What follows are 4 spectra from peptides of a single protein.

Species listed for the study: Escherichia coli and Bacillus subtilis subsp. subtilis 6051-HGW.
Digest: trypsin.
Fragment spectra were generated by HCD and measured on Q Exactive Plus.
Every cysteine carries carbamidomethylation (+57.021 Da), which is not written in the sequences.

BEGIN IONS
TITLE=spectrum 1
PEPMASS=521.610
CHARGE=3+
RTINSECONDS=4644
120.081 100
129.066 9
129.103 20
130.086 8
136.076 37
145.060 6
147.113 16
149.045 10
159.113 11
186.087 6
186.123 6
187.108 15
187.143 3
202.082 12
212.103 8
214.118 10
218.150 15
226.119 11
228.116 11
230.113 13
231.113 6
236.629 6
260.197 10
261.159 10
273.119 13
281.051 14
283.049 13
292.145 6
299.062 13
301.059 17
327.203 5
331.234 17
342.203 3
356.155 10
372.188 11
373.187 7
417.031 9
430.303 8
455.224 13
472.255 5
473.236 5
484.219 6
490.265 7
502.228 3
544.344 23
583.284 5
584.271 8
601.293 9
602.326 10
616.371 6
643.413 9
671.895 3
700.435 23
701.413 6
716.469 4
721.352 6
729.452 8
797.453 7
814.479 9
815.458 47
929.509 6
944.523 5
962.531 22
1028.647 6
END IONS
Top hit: VSGQTQFN(+0.98)GVNVLAK
Estimated confidence: very high
Also possible: none
Ion assignments: [(147.113, "y1 +K"), (218.150, "y2 +A"), (331.234, "y3 +L"), (430.303, "y4 +V"), (544.344, "y5 +N"), (643.413, "y6 +V"), (700.435, "y7 +G"), (815.458, "y8 +N(+0.98)"), (962.531, "y9 +F"), (187.108, "b2 +VS"), (372.188, "b4 +GQ"), (473.236, "b5 +T"), (601.293, "b6 +Q"), (129.103, "y1-H2O"), (130.086, "y1-NH3"), (226.119, "b3-H2O"), (455.224, "b5-H2O"), (583.284, "b6-H2O"), (584.271, "b6-NH3"), (159.113, "a2"), (145.060, "int. SG"), (186.087, "int. GQ"), (186.123, "int. VN-CO"), (212.103, "int. QT-H2O"), (214.118, "int. VN"), (230.113, "int. QT"), (273.119, "int. SGQ"), (327.203, "int. NVL"), (120.081, "immonium F")]

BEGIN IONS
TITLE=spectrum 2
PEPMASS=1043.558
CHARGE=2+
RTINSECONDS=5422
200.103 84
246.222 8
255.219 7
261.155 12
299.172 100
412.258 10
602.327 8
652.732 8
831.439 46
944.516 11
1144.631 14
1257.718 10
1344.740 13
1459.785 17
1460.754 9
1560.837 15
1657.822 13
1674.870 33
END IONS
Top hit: AQVINTN(+0.98)SLSLITQNNINK
Estimated confidence: very high
Also possible: none
Ion assignments: [(261.155, "y2 +NK"), (602.327, "y5 +NNI"), (831.439, "y7 +TQ"), (944.516, "y8 +I"), (1144.631, "y10 +SL"), (1257.718, "y11 +L"), (1344.740, "y12 +S"), (1459.785, "y13 +N(+0.98)"), (1560.837, "y14 +T"), (1674.870, "y15 +N"), (200.103, "b2 +AQ"), (299.172, "b3 +V"), (412.258, "b4 +I"), (1657.822, "y15-NH3")]

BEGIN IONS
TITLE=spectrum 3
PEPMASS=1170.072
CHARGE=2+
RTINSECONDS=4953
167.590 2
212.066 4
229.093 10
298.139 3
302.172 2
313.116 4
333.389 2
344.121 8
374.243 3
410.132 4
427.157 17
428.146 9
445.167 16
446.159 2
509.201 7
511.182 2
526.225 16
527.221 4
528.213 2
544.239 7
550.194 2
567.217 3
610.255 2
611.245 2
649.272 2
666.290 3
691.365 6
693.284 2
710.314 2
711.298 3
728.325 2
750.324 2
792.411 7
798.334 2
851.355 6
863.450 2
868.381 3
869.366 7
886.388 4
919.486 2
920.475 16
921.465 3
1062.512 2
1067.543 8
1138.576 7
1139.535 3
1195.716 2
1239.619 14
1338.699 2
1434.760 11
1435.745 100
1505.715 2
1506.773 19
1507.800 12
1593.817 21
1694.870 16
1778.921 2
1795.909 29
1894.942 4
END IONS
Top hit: NNDTVTTSAPVTAFGATTTN(+0.98)NIK
Estimated confidence: high
Also possible: NNDTVTTSAPVTAFGATTTNN(+0.98)IK (very low)
Ion assignments for the leading candidate: [(374.243, "y3 +NIK"), (691.365, "y6 +TTN(+0.98)"), (792.411, "y7 +T"), (863.450, "y8 +A"), (920.475, "y9 +G"), (1067.543, "y10 +F"), (1138.576, "y11 +A"), (1239.619, "y12 +T"), (1338.699, "y13 +V"), (1435.745, "y14 +P"), (1506.773, "y15 +A"), (1593.817, "y16 +S"), (1694.870, "y17 +T"), (1795.909, "y18 +T"), (229.093, "b2 +NN"), (344.121, "b3 +D"), (445.167, "b4 +T"), (544.239, "b5 +V"), (212.066, "b2-NH3"), (427.157, "b4-H2O"), (428.146, "b4-NH3"), (526.225, "b5-H2O"), (728.325, "b7-H2O"), (886.388, "b9-H2O"), (302.172, "int. TVT")]

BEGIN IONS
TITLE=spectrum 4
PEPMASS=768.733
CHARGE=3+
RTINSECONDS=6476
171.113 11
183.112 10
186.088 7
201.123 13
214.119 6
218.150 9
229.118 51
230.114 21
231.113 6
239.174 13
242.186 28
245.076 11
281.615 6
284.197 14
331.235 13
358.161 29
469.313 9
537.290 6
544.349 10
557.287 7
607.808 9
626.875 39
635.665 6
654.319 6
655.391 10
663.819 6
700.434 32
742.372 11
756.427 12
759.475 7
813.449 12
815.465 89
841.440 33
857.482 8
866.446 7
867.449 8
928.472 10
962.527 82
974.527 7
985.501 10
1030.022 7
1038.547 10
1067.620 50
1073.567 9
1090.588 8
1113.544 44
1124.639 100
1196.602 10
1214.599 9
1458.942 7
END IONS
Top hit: LDEIDRVSGQTQFN(+0.98)GVNVLAK
Estimated confidence: very high
Also possible: none
Ion assignments: [(218.150, "y2 +AK"), (331.235, "y3 +L"), (544.349, "y5 +NV"), (700.434, "y7 +GV"), (815.465, "y8 +N(+0.98)"), (962.527, "y9 +F"), (1090.588, "y10 +Q"), (1038.547, "y19++"), (229.118, "b2 +LD"), (358.161, "b3 +E"), (742.372, "b6 +IDR"), (841.440, "b7 +V"), (928.472, "b8 +S"), (985.501, "b9 +G"), (1113.544, "b10 +Q"), (557.287, "b10++"), (1214.599, "b11 +T"), (607.808, "b11++"), (1073.567, "y10-NH3"), (537.290, "y10-NH3++"), (1030.022, "y19-NH3++"), (1196.602, "b11-H2O"), (201.123, "a2"), (813.449, "a7"), (186.088, "int. GQ"), (214.119, "int. VN"), (230.114, "int. QT"), (245.076, "int. DE"), (284.197, "int. VLA")]

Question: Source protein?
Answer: Flagellin (fliC, P04949, Escherichia coli).

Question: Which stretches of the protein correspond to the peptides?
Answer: AQVINTNSLSLITQNNINK (2-20), LDEIDRVSGQTQFNGVNVLAK (120-140), VSGQTQFNGVNVLAK (126-140), NNDTVTTSAPVTAFGATTTNNIK (177-199).

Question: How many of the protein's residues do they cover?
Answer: 63 of 498 residues (13%).